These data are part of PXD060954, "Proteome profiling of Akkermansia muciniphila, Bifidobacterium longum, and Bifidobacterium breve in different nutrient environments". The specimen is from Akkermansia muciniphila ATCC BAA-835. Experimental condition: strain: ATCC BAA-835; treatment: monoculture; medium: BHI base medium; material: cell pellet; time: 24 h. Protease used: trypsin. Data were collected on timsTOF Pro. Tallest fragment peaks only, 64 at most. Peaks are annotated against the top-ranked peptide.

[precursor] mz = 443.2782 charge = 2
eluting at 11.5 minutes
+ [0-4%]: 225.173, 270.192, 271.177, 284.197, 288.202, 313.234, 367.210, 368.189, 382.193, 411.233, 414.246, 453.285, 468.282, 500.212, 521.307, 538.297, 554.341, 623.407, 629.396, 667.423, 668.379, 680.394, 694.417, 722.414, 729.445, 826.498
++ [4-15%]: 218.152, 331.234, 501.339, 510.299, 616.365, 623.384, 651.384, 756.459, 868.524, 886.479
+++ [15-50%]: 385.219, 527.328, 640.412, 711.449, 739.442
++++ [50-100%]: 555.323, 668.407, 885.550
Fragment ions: 218.152 = y2 | 331.234 = y3 | 501.339 = y5 | 616.365 = y6 | 729.445 = y7 | 270.192 = b2 | 385.219 = b3 | 555.323 = b5 | 668.407 = b6 | 739.442 = b7 | 367.210 = b3-H2O | 368.189 = b3-NH3 | 538.297 = b5-NH3 | 651.384 = b6-NH3 | 722.414 = b7-NH3 | 527.328 = a5 | 640.412 = a6 | 711.449 = a7 | 885.550 = p | 284.197 = GIL internal
Proposed sequence: RLN(+0.98)GILAK
Assignment confidence: 0.99
Competing matches: none
Formula: C39H72N12O11; Theoretical neutral mass: 884.5444 Da; Precursor error: -2.8 ppm; Backbone bonds with an ion: 6 of 7; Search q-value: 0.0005; Protein: ATP-dependent Clp protease proteolytic subunit (clpP, B2UQZ2); Observed mass: 884.542 Da